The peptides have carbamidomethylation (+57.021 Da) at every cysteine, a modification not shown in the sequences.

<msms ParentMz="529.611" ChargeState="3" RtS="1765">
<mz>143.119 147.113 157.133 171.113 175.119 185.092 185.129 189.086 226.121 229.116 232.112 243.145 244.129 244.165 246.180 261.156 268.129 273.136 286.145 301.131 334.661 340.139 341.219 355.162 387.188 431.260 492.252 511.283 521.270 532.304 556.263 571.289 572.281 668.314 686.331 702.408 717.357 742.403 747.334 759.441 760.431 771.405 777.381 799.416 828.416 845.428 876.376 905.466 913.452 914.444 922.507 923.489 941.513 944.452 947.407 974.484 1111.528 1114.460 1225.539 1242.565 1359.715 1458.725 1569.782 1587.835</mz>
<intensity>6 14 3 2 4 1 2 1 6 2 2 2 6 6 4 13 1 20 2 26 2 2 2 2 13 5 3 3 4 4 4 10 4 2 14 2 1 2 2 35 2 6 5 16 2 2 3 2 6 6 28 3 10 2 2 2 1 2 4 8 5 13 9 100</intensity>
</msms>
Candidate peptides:
- KSFLHEQEENVVK (confidence 90%)
Calculated monoisotopic mass: 1585.8100 Da
Share of listed intensity explained: 12%
Backbone bonds with an ion: 7 of 12
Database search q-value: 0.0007
Protein's organism: Homo sapiens
Residues the ladder does not order: S2-L4, Q7-N10
Ions assigned: 147.113 [y1], 1458.725 [y12], 1242.565 [b10], 1225.539 [b10-NH3], 556.263 [y9^2], 246.180 [y2], 974.484 [y8], 828.416 [y7-NH3], 742.403 [b6], 845.428 [y7], 1111.528 [y9]

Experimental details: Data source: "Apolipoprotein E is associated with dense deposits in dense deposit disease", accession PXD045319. The origin of the sample is Homo sapiens. Conditions of this sample: material: laser-microdissected glomeruli (FFPE kidney biopsy); clinical group: C3 glomerulonephritis. Protease: trypsin.